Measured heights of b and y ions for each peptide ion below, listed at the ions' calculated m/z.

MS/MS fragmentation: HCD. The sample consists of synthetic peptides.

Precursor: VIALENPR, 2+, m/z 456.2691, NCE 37
175.119 6 y1
213.160 19 b2
272.172 13 y2
284.197 4 b3
386.215 13 y3
515.257 15 y4
628.341 21 y5
699.378 100 y6
812.462 8 y7

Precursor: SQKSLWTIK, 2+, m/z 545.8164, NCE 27
147.113 29 y1
216.098 71 b2
260.197 13 y2
344.193 6 b3
361.245 15 y3
416.222 2 b7(2+)
431.225 6 b4
438.271 35 y7(2+)
502.300 7 y8(2+)
544.309 6 b5
547.324 16 y4
660.408 14 y5
730.388 8 b6
747.440 87 y6
831.436 10 b7
875.535 100 y7
944.520 9 b8

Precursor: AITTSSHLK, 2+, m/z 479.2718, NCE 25
147.113 6 y1
185.128 34 b2
260.197 3 y2
286.176 6 b3
336.687 2 y6(2+)
387.211 29 y7(2+)
397.256 1 y3
443.753 7 y8(2+)
484.288 3 y4
571.320 15 y5
672.367 24 y6
773.415 100 y7
811.431 2 b8
886.499 3 y8

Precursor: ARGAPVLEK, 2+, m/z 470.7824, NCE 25
147.113 72 y1
227.132 5 b5(2+)
228.146 6 b2
276.155 54 y2
276.666 3 b6(2+)
333.208 16 b7(2+)
356.204 7 b4
389.239 21 y3
397.730 11 b8(2+)
453.257 19 b5
552.325 73 b6
585.361 5 y5
665.409 100 b7
713.419 11 y7
794.452 95 b8

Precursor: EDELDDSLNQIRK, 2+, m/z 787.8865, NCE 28
147.113 10 y1
245.077 28 b2
303.214 41 y2
374.119 80 b3
416.298 20 y3
429.761 9 y7(2+)
487.203 10 b4
487.275 19 y8(2+)
544.357 22 y4
544.788 21 y9(2+)
601.330 45 y10(2+)
602.230 16 b5
658.399 49 y5
665.852 92 y11(2+)
714.834 8 b12(2+)
717.257 14 b6
723.365 28 y12(2+)
771.484 25 y6
804.289 8 b7
858.516 80 y7
917.373 4 b8
973.543 70 y8
1031.416 3 b9
1088.569 100 y9
1159.475 5 b10
1201.654 27 y10
1272.559 4 b11
1330.696 6 y11
1428.660 6 b12

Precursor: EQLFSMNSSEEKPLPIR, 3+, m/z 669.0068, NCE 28
175.119 7 y1
258.108 25 b2
371.193 6 b3
385.256 10 y3
534.806 3 y9(2+)
578.322 7 y10(2+)
595.393 27 y5
635.344 29 y11(2+)
700.864 30 y12(2+)
723.488 4 y6
744.380 100 y13(2+)
817.914 81 y14(2+)
852.530 6 y7
874.456 48 y15(2+)
1068.605 3 y9
1155.637 3 y10
1269.680 2 y11

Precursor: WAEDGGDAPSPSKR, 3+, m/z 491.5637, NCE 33
175.119 25 y1
244.153 10 y4(2+)
258.124 15 b2
336.195 34 y6(2+)
371.714 24 y7(2+)
387.166 5 b3
429.227 3 y8(2+)
457.738 6 y9(2+)
486.249 19 y10(2+)
487.299 47 y4
502.193 4 b4
543.762 30 y11(2+)
574.331 31 y5
608.284 19 y12(2+)
643.802 38 y13(2+)
671.383 100 y6
742.421 25 y7
857.448 5 y8
971.490 5 y10
1086.517 4 y11

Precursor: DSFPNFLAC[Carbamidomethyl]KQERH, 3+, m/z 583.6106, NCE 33
156.077 49 y1
203.066 15 b2
312.178 6 y2
429.206 4 y6(2+)
441.220 4 y3
464.725 7 y7(2+)
521.267 8 y8(2+)
569.279 10 y4
594.801 17 y9(2+)
651.822 23 y10(2+)
697.374 7 y5
700.349 100 y11(2+)
773.883 10 y12(2+)
857.405 8 y6
928.442 15 y7
1041.526 7 y8
1188.594 3 y9

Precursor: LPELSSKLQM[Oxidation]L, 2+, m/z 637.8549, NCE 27
132.102 10 y1
211.144 11 b2
279.137 11 y2
340.187 28 b3
453.271 9 b4
540.303 18 b5
572.308 19 b10(2+)
581.313 100 y10(2+)
627.335 5 b6
735.407 16 y6
822.439 34 y7
935.523 22 y8
996.572 10 b9
1064.566 23 y9
1161.618 8 y10

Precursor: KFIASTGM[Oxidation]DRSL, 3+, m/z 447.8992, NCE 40
132.102 20 y1
219.134 16 y2
276.171 19 b2
319.152 6 y5(2+)
347.663 2 y6(2+)
375.235 76 y3
389.255 60 b3
398.187 1 y7(2+)
460.292 42 b4
490.262 100 y4
547.324 12 b5
637.297 24 y5
694.319 32 y6
795.367 4 y7
882.399 1 y8

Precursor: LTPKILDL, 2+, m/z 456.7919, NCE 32
132.102 22 y1
215.139 50 b2
247.129 19 y2
349.726 45 y6(2+)
360.213 3 y3
400.250 2 y7(2+)
440.287 5 b4
473.297 6 y4
553.371 6 b5
601.392 15 y5
666.455 1 b6
698.445 100 y6
781.482 2 b7
799.492 6 y7

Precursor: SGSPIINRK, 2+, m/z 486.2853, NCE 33
145.061 27 b2
147.113 13 y1
232.093 14 b3
303.214 3 y2
322.216 4 y5(2+)
329.146 3 b4
370.742 100 y6(2+)
414.259 12 y7(2+)
417.257 23 y3
442.230 2 b5
442.769 9 y8(2+)
530.341 94 y4
643.425 42 y5
740.478 67 y6
827.510 4 y7
884.531 2 y8

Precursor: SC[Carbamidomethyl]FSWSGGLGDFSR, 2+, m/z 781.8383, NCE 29
175.119 6 y1
248.070 52 b2
262.151 3 y2
395.138 16 b3
409.219 15 y3
482.170 11 b4
524.246 2 y4
581.268 21 y5
694.352 8 y6
751.373 12 y7
808.395 52 y8
895.427 100 y9
1081.506 44 y10
1168.538 50 y11
1315.607 29 y12

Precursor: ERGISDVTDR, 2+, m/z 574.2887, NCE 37
175.119 100 y1
286.151 17 b2
290.146 5 y2
329.661 2 b6(2+)
343.172 3 b3
391.194 10 y3
429.719 1 b8(2+)
456.257 3 b4
490.262 76 y4
509.767 69 y9(2+)
543.289 6 b5
605.289 12 y5
658.315 97 b6
692.321 45 y6
757.384 15 b7
805.405 8 y7
858.432 6 b8
862.427 47 y8
973.458 37 b9